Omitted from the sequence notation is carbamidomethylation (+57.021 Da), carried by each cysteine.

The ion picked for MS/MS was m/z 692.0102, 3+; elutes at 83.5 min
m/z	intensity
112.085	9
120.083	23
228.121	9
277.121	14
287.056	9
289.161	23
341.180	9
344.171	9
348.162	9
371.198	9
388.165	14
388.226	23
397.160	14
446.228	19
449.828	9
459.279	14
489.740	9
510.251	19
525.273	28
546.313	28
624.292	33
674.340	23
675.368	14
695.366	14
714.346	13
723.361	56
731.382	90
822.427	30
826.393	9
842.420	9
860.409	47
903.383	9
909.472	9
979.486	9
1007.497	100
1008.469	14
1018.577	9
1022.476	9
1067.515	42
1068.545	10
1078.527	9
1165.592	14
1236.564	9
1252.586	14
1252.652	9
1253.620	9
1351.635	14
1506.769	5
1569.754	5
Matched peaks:
289.161 y2
388.226 y3
731.382 y7
860.409 y8
1007.497 y9
1078.527 y10
1252.586 y12
1351.635 y13
397.160 b3
510.251 b4
624.292 b5
723.361 b6
822.427 b7
909.472 b8
1067.515 b10
371.198 y3-NH3
714.346 y7-NH3
842.420 y8-H2O
446.228 b8-H2O 2+
979.486 b9-NH3
489.740 b9-H2O 2+
525.273 b10-H2O 2+
695.366 a6
388.165 internal CIN
112.085 R-NH3 immonium
120.083 F immonium
Call: HVCINVVSSAFEGQSAVNR
Estimated probability: 0.99
Calculated monoisotopic mass: 2073.0062 Da | Bonds covered: 12 of 18 | Residues the ladder does not order: H1-C3, G13-A16, N18-R19

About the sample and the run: The sample was prepared from Arabidopsis thaliana. The proteins had been digested by trypsin. MS/MS acquired on TripleTOF 5600.